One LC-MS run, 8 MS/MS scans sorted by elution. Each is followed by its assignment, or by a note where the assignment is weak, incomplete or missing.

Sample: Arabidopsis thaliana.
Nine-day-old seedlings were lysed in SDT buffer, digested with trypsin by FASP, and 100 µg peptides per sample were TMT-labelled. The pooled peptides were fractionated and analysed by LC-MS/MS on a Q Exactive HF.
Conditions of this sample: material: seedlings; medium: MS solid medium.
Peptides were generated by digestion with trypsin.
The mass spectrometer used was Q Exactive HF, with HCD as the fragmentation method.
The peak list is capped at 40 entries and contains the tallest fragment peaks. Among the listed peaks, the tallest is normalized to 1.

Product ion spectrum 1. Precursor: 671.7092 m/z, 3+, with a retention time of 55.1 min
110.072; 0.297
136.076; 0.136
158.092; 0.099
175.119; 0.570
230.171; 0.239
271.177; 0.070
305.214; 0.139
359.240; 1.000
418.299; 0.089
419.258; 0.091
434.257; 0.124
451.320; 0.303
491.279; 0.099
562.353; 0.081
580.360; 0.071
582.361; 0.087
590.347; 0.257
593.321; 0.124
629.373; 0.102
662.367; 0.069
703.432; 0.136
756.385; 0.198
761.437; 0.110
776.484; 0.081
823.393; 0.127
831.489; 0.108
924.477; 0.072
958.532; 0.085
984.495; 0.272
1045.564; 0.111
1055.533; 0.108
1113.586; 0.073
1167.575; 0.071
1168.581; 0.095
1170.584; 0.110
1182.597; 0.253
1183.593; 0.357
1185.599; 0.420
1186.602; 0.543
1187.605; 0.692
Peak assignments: y1 (175.119), y6 (629.373), y9 (958.532), y10 (1045.564), b1 (434.257), b2 (491.279), b3 (590.347), b4 (703.432), b5 (831.489), y1-NH3 (158.092), a3 (562.353), immonium H (110.072), tag ion (305.214)
Peptide candidates: {"[+304.2071]-EGVIQHSTIN[+0.9840]NLGIGR": 0.90}
Order not fixed by the main ion series: T8-N10, N11-G15

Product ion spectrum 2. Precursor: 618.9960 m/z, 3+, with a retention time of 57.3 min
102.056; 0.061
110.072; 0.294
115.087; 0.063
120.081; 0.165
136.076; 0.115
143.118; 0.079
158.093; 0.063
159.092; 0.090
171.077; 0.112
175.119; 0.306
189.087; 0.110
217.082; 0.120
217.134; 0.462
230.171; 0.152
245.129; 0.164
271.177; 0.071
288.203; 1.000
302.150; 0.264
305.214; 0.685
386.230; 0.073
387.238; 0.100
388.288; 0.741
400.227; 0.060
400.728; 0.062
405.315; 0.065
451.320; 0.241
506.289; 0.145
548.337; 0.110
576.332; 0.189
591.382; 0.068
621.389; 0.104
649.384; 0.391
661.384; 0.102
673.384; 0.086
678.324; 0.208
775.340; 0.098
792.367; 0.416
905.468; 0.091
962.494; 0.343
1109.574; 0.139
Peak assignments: y1 (175.119), y2 (288.203), y6 (678.324), y7 (792.367), b2 (217.082), b3 (649.384), y1-NH3 (158.093), y2-NH3 (271.177), y5-H2O^2 (302.150), y7-NH3 (775.340), a2 (189.087), a3 (621.389), int. PF-CO (217.134), int. PF (245.129), int. DK[+304.2071] (548.337), immonium F (120.081), tag ion (305.214)
Peptide candidates: {"TDK[+304.2071]PFGINGSMDLR": 0.99}
Order not fixed by the main ion series: T1-D2, P4-I7, G9-D12

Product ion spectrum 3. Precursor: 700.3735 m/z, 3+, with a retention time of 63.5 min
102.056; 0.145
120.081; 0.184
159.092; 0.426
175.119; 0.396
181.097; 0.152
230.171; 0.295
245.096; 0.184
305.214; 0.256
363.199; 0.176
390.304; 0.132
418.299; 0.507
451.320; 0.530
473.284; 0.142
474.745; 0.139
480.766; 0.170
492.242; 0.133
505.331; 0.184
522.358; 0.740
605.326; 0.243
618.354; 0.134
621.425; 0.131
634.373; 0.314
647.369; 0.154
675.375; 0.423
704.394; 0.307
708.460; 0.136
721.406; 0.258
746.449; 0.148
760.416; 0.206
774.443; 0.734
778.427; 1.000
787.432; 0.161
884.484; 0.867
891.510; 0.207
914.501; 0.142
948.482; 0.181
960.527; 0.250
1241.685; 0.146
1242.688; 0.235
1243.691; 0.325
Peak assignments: y1 (175.119), y3 (363.199), y4 (492.242), y5 (605.326), y6 (704.394), y8 (948.482), y8^2 (474.745), b1 (418.299), b2 (505.331), b3 (634.373), b4 (721.406), b5 (778.427), b6 (891.510), y7-CH4SO (787.432), y8-CH4SO (884.484), b5-H2O (760.416), b7-H2O (960.527), a1 (390.304), immonium E (102.056), tag ion (305.214)
Peptide candidates: {"[+304.2071]-ISESGLSATPM[+15.9949]VLESTR at M+1": 0.99}
Order not fixed by the main ion series: S7-T9, P10-M11, S15-T16

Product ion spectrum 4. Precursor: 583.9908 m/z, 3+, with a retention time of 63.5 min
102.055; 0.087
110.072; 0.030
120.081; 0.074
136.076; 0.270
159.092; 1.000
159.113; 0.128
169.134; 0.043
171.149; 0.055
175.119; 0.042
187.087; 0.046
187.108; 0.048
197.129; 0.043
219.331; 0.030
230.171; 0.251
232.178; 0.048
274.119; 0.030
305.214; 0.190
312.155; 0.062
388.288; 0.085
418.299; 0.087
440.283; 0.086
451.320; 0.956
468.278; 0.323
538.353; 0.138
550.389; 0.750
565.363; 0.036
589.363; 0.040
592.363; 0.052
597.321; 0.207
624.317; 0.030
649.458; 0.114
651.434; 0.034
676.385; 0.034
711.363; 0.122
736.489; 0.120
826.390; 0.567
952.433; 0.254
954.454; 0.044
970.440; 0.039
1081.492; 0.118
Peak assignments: y1 (451.320), y2 (550.389), y3 (649.458), y4 (736.489), b1 (468.278), b2 (597.321), b3 (711.363), b4 (826.390), b6-H2O (1081.492), a1 (440.283), int. SV-CO (159.113), int. SV (187.108), int. WS (274.119), immonium E (102.055), immonium Y (136.076), immonium W (159.092), tag ion (305.214)
Peptide candidates: {"[+304.2071]-YENDWSVVK[+304.2071] at M+2": 0.99}
Order not fixed by the main ion series: none

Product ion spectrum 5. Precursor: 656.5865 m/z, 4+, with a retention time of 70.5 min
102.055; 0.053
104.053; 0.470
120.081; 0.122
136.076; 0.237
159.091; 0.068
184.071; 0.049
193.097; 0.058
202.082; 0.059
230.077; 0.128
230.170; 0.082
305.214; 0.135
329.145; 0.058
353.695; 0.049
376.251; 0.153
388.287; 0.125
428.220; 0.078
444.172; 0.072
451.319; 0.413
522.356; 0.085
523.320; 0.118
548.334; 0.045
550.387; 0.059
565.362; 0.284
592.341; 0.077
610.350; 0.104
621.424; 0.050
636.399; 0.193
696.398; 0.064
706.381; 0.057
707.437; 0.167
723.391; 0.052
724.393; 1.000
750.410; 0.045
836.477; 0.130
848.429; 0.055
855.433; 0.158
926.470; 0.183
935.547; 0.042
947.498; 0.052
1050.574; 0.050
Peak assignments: y1 (451.319), y2 (565.362), y3 (636.399), y4 (707.437), y5 (836.477), y6 (935.547), y7 (1050.574), b1 (376.251), b2 (523.320), b3 (610.350), b4 (724.393), b5 (855.433), b6 (926.470), y2-NH3 (548.334), b3-H2O (592.341), b4-H2O (706.381), a4 (696.398), int. SN-H2O (184.071), int. SN (202.082), int. N[+0.9840]N (230.077), int. N[+0.9840]NV (329.145), int. N[+0.9840]NVD (444.172), immonium E (102.055), immonium M (104.053), immonium F (120.081), immonium Y (136.076), tag ion (305.214)
Peptide candidates: {"[+304.2071]-AFSNMAVGYN[+0.9840]NVDVEAANK[+304.2071]": 0.50, "[+304.2071]-AFSNMAVGYNN[+0.9840]VDVEAANK[+304.2071]": 0.35}

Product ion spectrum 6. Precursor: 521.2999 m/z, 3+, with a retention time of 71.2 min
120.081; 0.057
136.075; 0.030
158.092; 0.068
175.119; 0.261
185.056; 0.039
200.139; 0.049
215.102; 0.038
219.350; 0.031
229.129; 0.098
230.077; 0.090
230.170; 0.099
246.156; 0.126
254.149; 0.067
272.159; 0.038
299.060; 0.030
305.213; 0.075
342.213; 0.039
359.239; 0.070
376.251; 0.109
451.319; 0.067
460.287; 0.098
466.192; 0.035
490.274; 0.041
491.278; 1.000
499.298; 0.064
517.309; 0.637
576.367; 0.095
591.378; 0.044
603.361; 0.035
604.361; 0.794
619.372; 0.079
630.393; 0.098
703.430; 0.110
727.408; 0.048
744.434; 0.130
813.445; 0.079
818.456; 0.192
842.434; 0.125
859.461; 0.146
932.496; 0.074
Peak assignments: y1 (175.119), y2 (246.156), y3 (359.239), y4 (460.287), y5 (517.309), y6 (630.393), y7 (744.434), y8 (859.461), b1 (376.251), b2 (491.278), b3 (604.361), b4 (703.430), b5 (818.456), b6 (932.496), y1-NH3 (158.092), y2-NH3 (229.129), y3-NH3 (342.213), y5-H2O (499.298), y7-NH3 (727.408), y8-NH3 (842.434), a3 (576.367), int. VN[+0.9840] (215.102), int. N[+0.9840]N (230.077), int. LGT-H2O (254.149), int. LGT (272.159), tag ion (305.213)
Peptide candidates: {"[+304.2071]-ADLVN[+0.9840]NLGTIAR": 0.99}
Order not fixed by the main ion series: none

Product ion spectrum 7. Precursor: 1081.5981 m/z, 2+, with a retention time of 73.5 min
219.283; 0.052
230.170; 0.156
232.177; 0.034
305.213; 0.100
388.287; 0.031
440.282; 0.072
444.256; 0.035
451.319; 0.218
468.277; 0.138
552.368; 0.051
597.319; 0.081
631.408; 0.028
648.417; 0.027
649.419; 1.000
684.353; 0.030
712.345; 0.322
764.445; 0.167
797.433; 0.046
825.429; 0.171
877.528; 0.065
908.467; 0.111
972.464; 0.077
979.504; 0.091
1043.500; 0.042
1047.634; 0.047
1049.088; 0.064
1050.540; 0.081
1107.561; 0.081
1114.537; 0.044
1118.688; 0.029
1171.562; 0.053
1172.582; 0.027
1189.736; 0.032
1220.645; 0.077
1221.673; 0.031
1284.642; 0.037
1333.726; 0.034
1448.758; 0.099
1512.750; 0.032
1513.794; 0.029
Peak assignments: y1 (451.319), y2 (552.368), y3 (649.419), y4 (764.445), y5 (877.528), y7 (1047.634), b1 (468.277), b2 (597.319), b3 (712.345), b4 (825.429), b5 (972.464), b6 (1043.500), b7 (1114.537), b8 (1171.562), b9 (1284.642), b11 (1512.750), y3-H2O (631.408), b5-CH4SO (908.467), b6-CH4SO (979.504), b7-CH4SO (1050.540), b8-CH4SO (1107.561), b9-CH4SO (1220.645), b10-CH4SO (1333.726), b11-CH4SO (1448.758), a1 (440.282), a3 (684.353), a4 (797.433), precursor-CH4SO^2 (1049.088), tag ion (305.213)
Peptide candidates: {"[+304.2071]-YEDLM[+15.9949]AAGIIDPTK[+304.2071] at M+1": 0.99}
Order not fixed by the main ion series: none

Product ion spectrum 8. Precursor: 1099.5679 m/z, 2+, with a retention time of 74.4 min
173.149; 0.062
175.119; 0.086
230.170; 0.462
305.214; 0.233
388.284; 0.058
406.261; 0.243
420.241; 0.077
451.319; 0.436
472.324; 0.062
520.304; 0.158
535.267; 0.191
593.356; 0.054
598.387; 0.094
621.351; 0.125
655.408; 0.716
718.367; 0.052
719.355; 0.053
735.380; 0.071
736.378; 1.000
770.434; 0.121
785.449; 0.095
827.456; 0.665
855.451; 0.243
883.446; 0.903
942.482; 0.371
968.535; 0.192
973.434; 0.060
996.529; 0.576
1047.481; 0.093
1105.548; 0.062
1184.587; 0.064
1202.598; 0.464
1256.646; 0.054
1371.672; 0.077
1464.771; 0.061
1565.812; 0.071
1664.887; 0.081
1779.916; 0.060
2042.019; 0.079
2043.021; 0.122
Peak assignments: y1 (451.319), y2 (598.387), y3 (655.408), y4 (770.434), y5 (827.456), y6 (942.482), y7 (1105.548), y8 (1202.598), b1 (406.261), b2 (520.304), b3 (621.351), b4 (736.378), b5 (883.446), b6 (996.529), b8 (1256.646), b9 (1371.672), y8-H2O (1184.587), b4-H2O (718.367), b4-NH3 (719.355), a3 (593.356), a5 (855.451), a6 (968.535), tag ion (305.214)
Peptide candidates: {"[+304.2071]-TNTDFLPYN[+0.9840]GDGFK[+304.2071]": 0.99}
Order not fixed by the main ion series: none